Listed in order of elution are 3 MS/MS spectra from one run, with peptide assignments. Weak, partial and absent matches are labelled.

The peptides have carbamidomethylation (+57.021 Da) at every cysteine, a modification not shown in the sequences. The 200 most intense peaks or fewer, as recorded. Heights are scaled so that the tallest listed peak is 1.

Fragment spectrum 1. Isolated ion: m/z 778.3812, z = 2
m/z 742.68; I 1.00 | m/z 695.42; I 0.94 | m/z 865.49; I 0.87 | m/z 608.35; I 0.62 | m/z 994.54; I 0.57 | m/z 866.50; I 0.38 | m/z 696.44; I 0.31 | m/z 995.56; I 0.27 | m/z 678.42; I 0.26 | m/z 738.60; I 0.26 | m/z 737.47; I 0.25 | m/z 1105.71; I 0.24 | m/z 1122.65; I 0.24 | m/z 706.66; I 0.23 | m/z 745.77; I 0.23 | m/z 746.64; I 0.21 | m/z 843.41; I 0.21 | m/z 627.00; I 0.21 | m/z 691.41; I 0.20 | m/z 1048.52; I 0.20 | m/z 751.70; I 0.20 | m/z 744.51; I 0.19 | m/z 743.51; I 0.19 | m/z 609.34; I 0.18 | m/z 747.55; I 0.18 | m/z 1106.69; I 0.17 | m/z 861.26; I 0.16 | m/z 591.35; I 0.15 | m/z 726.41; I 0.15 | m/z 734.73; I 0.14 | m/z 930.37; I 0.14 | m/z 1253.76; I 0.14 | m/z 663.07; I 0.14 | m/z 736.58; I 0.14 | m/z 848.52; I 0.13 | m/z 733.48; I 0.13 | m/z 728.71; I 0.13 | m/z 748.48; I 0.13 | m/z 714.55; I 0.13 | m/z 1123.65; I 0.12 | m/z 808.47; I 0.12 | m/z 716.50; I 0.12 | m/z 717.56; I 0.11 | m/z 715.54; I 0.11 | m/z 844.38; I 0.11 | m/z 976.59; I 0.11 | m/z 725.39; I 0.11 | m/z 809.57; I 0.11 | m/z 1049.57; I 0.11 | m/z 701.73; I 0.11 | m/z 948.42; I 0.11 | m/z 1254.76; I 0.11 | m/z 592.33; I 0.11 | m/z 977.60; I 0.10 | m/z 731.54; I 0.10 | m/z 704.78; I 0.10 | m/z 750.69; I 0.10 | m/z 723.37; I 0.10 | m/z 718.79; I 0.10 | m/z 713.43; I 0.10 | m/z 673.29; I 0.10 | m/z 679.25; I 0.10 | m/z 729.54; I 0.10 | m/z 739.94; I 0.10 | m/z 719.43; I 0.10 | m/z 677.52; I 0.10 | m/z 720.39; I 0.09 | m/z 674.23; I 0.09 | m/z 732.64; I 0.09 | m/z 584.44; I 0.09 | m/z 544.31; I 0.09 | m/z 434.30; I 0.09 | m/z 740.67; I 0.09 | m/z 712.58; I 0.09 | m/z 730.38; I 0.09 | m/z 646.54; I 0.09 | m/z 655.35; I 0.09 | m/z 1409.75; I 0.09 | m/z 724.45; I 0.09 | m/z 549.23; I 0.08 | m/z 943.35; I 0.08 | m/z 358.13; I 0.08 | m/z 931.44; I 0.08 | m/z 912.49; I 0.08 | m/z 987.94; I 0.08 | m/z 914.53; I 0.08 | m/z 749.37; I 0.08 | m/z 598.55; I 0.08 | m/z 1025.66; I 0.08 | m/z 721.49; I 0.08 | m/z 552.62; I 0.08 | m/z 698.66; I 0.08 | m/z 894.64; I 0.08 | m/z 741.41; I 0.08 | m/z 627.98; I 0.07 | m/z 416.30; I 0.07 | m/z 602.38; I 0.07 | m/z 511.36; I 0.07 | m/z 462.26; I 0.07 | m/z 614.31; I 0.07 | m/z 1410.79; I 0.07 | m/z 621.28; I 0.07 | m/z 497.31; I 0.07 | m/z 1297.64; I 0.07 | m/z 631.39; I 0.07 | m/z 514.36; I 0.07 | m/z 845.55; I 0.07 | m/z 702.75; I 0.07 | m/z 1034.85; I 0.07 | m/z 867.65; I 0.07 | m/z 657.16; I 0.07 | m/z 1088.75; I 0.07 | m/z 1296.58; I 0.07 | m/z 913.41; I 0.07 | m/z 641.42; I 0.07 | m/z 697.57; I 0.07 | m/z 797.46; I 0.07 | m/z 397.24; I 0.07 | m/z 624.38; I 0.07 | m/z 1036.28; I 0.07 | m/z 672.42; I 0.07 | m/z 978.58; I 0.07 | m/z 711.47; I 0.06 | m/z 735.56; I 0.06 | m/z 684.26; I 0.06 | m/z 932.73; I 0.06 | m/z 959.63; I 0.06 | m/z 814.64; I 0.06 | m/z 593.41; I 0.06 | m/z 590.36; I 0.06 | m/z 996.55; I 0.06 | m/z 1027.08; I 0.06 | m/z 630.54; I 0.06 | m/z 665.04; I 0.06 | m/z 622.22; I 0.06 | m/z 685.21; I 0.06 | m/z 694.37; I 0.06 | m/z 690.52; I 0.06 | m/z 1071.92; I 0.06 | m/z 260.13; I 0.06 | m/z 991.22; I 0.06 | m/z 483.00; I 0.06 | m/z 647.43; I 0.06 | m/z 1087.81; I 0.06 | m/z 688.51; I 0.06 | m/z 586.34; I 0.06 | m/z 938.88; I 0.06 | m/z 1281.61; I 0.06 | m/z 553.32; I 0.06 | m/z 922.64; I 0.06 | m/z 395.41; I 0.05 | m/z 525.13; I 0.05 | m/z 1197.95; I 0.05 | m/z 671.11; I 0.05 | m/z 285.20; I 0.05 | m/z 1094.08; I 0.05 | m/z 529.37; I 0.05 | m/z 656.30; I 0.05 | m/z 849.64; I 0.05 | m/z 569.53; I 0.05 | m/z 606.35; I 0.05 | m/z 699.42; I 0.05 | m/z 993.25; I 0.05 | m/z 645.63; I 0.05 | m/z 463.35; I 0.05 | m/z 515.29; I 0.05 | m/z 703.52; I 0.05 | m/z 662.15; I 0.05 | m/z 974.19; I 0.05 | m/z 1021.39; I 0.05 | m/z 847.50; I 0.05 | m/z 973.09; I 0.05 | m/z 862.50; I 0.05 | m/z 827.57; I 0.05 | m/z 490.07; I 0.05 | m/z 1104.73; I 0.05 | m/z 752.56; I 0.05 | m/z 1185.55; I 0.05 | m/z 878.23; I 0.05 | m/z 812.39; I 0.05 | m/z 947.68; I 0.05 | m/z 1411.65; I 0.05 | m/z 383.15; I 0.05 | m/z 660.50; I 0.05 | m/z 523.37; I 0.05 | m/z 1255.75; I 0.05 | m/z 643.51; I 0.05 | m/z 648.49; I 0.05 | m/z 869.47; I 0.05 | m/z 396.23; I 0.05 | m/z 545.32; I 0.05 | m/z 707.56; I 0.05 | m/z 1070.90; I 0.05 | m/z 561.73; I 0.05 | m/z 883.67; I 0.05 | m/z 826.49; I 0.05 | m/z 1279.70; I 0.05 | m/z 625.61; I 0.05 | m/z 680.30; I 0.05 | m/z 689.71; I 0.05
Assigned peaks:
- y2 +LK, 260.13
- y3 +H, 397.24
- y4 +N, 511.36
- y5 +P, 608.35
- y6 +S, 695.42
- y7 +L, 808.47
- y8 +G, 865.49
- y9 +E, 994.54
- y10 +Q, 1122.65
- y11 +M, 1253.76
- y12(2+) +A, 663.07
- b5, 434.30
- b7 +QE, 691.41
- b10 +GLS, 948.42
- b13 +PNH, 1296.58
- b14 +L, 1409.75
- y5-H2O, 590.36
- y5-NH3, 591.35
- y6-NH3, 678.42
- y8-H2O, 847.50
- y8-NH3, 848.52
- b4-H2O, 285.20
- b6-H2O, 544.31
- b7-H2O, 673.29
- b9-H2O, 843.41
- b10-H2O, 930.37
- y5 13C, 609.34
- y6-NH3 13C, 679.25
- y6 13C, 696.44
- y8-NH3 13C, 849.64
- y8 13C, 866.50
- y9 13C, 995.56
- y10 13C, 1123.65
- y11 13C, 1254.76
- b14 13C, 1410.79
Putative peptide: SGSAMQEGLSPNHLK
Probability: 0.99

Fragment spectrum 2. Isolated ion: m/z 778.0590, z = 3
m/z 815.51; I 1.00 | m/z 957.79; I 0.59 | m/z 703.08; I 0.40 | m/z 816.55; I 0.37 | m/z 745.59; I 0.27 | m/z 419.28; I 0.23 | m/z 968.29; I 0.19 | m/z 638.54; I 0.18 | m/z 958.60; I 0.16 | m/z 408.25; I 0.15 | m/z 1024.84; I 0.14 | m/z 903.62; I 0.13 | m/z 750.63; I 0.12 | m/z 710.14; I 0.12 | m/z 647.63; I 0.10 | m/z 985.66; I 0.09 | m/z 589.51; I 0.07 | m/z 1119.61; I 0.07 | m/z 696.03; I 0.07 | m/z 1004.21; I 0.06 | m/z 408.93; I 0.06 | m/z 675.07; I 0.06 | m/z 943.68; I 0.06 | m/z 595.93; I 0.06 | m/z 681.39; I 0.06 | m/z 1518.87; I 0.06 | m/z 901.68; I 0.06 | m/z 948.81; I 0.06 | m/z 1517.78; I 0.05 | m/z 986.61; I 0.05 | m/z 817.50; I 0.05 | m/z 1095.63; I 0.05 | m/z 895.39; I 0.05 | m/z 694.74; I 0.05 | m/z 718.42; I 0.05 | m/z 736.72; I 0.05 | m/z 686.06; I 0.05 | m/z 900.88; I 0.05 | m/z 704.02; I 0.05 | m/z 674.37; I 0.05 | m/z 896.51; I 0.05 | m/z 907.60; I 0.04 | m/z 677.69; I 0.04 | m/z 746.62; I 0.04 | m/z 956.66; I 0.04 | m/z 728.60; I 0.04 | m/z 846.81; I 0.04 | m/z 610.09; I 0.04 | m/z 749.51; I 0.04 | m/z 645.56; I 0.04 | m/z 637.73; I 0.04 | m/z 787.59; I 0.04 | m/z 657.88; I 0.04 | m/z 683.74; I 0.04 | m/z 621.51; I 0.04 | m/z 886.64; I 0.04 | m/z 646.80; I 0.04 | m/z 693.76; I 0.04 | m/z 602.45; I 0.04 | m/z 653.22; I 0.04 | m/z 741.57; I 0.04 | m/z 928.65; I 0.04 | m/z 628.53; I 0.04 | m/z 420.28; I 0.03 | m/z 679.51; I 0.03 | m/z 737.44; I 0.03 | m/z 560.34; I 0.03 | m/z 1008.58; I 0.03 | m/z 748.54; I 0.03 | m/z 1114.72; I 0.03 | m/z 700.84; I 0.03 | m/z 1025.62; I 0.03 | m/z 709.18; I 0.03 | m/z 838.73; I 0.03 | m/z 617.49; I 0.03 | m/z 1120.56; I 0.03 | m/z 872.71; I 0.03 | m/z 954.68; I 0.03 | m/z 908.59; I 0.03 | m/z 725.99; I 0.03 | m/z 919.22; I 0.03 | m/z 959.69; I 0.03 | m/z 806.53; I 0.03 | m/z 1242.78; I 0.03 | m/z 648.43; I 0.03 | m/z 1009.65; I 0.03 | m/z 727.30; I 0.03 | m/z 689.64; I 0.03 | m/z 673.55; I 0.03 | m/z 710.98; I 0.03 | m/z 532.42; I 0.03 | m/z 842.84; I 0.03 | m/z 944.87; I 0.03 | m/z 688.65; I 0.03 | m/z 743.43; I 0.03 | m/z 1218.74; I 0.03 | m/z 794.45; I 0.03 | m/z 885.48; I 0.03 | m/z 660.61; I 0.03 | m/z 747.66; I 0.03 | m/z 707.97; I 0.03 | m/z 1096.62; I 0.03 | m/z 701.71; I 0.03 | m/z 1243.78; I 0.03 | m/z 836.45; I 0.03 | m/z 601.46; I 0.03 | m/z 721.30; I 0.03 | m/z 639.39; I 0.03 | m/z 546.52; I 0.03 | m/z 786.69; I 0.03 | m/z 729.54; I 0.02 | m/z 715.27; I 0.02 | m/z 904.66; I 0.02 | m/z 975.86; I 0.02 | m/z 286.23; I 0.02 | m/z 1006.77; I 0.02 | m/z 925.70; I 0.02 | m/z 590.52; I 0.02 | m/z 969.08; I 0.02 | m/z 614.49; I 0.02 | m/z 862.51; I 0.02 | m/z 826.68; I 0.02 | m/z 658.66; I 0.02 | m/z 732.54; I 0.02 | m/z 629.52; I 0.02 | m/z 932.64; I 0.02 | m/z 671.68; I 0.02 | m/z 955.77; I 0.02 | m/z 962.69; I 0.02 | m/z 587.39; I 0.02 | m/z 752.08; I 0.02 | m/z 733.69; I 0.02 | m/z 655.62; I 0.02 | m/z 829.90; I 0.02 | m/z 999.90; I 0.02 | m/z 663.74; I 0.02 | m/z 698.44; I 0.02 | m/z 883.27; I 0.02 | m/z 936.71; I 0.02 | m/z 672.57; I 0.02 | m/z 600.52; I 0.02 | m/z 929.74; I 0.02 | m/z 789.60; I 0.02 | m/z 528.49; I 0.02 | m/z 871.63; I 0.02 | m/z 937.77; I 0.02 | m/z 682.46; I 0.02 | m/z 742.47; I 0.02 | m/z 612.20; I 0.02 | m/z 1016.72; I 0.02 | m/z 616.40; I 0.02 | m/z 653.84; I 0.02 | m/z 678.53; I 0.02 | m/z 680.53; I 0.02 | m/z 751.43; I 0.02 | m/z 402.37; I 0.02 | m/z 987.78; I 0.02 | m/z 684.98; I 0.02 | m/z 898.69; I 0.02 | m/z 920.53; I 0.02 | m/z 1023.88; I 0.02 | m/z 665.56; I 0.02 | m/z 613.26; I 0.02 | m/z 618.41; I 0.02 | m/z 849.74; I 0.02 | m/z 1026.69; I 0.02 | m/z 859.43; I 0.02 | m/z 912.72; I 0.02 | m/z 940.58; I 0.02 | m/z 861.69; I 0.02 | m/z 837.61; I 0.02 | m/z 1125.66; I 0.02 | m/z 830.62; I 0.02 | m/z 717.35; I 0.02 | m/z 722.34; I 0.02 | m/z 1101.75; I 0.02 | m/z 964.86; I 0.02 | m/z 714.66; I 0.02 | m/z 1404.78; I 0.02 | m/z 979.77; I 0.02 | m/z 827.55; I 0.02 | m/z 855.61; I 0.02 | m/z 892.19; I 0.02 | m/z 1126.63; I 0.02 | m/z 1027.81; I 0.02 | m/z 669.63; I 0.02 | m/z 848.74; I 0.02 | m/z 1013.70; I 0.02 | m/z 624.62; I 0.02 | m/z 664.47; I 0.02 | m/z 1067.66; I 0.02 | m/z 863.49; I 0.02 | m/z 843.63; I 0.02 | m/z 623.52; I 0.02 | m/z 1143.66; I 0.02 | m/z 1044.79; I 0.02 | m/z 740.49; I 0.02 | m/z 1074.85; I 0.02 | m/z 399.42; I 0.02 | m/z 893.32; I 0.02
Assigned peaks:
- y3 +PFR, 419.28
- y4 +I, 532.42
- y5 +G, 589.51
- y6 +E, 718.42
- y7 +P, 815.51
- y7(2+), 408.25
- y8 +L, 928.65
- y9 +G, 985.66
- y10 +E, 1114.72
- y13(2+) +LYV, 745.59
- b9, 1119.61
- b10 +V, 1218.74
- b12 +EG, 1404.78
- b12(2+), 703.08
- b13 +L, 1517.78
- b17(2+), 957.79
- b13-H2O(2+), 750.63
- y3 13C, 420.28
- y5 13C, 590.52
- y7 13C, 816.55
- y8 13C, 929.74
- y9 13C, 986.61
- b9 13C, 1120.56
- b13 13C, 1518.87
Putative peptide: FQSHVEDLYVEGLPEGIPFR
Probability: 0.99

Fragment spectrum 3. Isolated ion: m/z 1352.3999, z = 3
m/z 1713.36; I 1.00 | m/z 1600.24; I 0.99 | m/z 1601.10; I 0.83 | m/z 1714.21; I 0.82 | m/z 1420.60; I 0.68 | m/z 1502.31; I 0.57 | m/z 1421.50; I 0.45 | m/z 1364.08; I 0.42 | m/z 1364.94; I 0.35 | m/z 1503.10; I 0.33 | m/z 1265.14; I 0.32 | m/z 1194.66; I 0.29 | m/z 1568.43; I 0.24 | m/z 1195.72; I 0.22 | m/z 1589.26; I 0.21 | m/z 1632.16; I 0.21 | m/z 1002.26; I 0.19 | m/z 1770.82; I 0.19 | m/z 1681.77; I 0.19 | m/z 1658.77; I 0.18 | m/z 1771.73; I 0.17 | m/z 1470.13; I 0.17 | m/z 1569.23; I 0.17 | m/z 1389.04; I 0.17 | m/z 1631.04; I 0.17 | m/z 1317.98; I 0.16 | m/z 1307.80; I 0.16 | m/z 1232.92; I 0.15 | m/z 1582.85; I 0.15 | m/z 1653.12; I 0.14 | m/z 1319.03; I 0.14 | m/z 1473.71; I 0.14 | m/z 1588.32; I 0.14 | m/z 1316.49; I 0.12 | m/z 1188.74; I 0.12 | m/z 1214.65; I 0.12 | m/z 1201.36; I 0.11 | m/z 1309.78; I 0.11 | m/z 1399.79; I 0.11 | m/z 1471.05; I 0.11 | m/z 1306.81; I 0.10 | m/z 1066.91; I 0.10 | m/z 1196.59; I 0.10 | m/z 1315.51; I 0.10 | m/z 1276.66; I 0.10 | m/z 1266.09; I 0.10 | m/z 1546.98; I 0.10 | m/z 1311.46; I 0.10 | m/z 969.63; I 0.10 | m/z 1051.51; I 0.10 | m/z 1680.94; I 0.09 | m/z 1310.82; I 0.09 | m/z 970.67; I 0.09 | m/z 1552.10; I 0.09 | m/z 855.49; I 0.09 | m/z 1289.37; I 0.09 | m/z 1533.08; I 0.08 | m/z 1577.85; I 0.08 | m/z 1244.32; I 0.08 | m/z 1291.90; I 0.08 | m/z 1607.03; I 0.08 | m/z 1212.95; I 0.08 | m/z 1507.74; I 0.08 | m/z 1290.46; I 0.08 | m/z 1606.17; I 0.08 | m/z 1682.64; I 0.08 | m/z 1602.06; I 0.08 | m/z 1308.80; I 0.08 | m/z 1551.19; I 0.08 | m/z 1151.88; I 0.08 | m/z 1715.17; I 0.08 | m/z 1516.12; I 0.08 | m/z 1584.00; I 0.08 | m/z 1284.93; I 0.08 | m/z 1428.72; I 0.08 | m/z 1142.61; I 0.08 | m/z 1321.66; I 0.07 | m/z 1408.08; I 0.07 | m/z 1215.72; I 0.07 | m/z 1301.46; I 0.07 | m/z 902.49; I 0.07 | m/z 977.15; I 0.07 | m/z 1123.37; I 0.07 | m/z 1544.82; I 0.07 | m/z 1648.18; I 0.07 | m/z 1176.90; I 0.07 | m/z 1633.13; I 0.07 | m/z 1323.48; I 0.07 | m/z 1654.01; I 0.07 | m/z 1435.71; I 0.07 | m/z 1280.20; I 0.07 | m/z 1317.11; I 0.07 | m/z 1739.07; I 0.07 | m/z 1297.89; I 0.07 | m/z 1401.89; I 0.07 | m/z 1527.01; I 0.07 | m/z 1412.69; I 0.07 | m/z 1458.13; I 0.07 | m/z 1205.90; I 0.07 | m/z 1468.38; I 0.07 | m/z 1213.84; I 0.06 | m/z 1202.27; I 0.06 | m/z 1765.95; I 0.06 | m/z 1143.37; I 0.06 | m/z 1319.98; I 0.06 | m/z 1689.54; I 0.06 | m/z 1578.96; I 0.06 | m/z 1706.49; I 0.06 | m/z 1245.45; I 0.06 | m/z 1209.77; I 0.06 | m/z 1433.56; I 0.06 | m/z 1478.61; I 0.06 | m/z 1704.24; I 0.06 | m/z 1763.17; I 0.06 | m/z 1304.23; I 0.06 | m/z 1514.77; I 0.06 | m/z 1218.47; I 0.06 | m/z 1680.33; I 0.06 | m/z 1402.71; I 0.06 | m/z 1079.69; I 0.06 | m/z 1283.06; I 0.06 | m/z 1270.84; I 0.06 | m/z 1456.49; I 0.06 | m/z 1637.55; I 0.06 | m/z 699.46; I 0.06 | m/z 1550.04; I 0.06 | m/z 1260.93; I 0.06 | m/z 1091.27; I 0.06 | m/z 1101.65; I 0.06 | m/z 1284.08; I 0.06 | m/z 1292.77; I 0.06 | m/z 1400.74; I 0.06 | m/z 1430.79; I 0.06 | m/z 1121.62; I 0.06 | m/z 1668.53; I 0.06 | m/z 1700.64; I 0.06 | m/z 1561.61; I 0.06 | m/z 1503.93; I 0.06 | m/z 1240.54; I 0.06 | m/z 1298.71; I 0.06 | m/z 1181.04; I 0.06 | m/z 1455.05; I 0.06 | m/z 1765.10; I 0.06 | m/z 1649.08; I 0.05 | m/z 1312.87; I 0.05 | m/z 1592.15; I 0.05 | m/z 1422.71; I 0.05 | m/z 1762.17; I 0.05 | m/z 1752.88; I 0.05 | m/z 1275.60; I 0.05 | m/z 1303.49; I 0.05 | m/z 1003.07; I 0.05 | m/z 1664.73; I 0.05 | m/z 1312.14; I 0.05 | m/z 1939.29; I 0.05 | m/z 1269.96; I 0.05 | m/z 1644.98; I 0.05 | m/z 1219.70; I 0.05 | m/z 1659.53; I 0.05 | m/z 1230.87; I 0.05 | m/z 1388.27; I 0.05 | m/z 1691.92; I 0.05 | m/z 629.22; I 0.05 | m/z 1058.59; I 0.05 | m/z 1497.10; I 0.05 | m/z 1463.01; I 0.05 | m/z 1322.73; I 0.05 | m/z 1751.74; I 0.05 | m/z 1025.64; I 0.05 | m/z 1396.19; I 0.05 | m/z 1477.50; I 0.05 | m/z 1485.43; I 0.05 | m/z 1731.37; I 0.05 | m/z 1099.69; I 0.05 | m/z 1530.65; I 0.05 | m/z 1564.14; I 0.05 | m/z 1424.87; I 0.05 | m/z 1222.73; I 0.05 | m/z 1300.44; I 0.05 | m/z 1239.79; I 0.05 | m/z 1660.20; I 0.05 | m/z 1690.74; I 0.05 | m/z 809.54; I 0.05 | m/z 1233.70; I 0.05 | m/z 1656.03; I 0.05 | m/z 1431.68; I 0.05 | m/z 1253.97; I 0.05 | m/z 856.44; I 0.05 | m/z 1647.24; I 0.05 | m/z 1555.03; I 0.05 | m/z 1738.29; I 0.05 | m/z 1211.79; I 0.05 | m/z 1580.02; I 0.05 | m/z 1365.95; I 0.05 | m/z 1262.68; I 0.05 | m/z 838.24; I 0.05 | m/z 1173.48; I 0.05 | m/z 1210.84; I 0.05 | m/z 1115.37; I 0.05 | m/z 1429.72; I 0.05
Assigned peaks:
- y9, 969.63
- y15, 1632.16
- y23(2+), 1265.14
- y25(2+) +PT, 1364.08
- y26(2+) +I, 1420.60
- y27(2+) +Y, 1502.31
- y28(2+) +V, 1552.10
- y29(2+) +P, 1600.24
- y31(2+) +PE, 1713.36
- b10, 1051.51
- b11 +Y, 1214.65
- b13 +IP, 1424.87
- b12-H2O, 1309.78
- b14-H2O, 1507.74
- b29-H2O(2+), 1582.85
- b8 or y8-NH3, 855.49
- b11 13C, 1215.72
- b12-H2O 13C, 1310.82
- y15 13C, 1633.13
Putative peptide: VEGEVDPEPVYIPTPSVIEPM[Oxidation]KPLLLPQ[Deamidated]PEVLSPTVK at M+1
Probability: 0.45
Other candidates: VEGEVDPEPVYIPTPSVIEPM[Oxidation]KPLLLPQPEVLSPTVK at M+2 (confidence 0.45)
The 1 Da shift has two readings: isotope or deamidation.

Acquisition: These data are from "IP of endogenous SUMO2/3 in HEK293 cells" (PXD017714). Source organism: Homo sapiens. The study identifies endogenously SUMO2/3-modified proteins in HEK293 cells with tetracycline-induced BirA*-glucocorticoid receptor expression. Cells were treated with dexamethasone or ethanol vehicle, combined with heat shock (43 °C) or normal temperature (37 °C), in two biological replicates, and a normal IgG immunoprecipitation served as control. Proteins were proteolysed with trypsin. Instrument and fragmentation method: LTQ Orbitrap Elite, CID. Expect fragment mass errors of up to 0.5 m/z.